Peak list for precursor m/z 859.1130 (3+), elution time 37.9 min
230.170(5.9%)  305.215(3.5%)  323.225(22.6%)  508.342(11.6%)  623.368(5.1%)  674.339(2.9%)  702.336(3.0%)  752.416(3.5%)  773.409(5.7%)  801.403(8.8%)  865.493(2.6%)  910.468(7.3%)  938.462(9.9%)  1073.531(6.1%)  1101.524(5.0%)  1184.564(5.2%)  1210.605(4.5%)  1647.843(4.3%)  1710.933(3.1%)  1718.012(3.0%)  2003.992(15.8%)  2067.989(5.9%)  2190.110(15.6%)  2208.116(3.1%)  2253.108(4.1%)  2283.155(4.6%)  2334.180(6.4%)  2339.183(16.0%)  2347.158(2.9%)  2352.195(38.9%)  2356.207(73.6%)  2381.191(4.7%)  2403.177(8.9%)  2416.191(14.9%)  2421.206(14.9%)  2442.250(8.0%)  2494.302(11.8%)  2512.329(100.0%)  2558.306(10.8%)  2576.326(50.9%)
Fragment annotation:
508.34	y2 +GK[TMTpro]
623.37	y3 +D
752.42	y4 +E
865.49	y5 +L
2067.99	b15
2003.99	b15-CH4SO
305.22	cleaved tag
Putative peptide: [TMTpro]-RGQTC[Carbamidomethyl]VVHYTGM[Oxidation]LEDGK[TMTpro]
Reliability: 0.90
Other possibilities: none
Modified residues: a TMTpro tag on the N-terminus, carbamidomethylation on C5, oxidation on M12 and a TMTpro tag on K17; Monoisotopic mass: 2574.3180 Da; Explained intensity: 9%; Bonds covered: 4 of 16; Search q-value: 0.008; Measured neutral mass: 2574.317 Da; Order not shown by the fragments: R1-M12, G16-K17

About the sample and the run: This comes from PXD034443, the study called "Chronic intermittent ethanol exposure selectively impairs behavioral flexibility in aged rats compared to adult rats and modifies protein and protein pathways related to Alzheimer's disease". Organism(s): Rattus norvegicus. The sample: material: hippocampus; time: young adult (8 weeks old at start); tmt mix: ethanol gavage and water gavage rats; fraction: 1. Protein digestion was performed with trypsin. Note that the instrument was Q Exactive HF.